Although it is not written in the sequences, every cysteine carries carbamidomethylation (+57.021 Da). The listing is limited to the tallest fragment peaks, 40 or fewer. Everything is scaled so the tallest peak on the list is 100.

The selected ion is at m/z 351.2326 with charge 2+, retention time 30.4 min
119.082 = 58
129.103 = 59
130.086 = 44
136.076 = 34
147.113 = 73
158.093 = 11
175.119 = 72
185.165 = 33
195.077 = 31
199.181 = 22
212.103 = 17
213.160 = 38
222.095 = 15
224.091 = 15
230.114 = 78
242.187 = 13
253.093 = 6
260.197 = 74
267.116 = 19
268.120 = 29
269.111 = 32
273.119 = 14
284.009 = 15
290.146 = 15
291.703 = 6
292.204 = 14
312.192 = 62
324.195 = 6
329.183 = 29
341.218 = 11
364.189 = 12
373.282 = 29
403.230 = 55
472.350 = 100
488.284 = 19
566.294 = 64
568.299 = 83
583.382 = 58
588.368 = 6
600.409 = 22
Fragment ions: 147.113 -> y1, 260.197 -> y2, 373.282 -> y3, 472.350 -> y4, 600.409 -> y5, 230.114 -> b2, 329.183 -> b3, 129.103 -> y1-H2O, 130.086 -> y1-NH3, 242.187 -> y2-H2O, 583.382 -> y5-NH3, 212.103 -> b2-H2O, 341.218 -> internal-QVL
What it could be:
1. TQVLIK - 95%
Modifications: none
Monoisotopic mass: 700.4483 Da
Precursor error: +3.3 ppm
Explained intensity: 44%
Bonds covered: 5 of 5

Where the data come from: Organism: Homo sapiens. Protein digestion was performed with trypsin. Fragmentation used: HCD.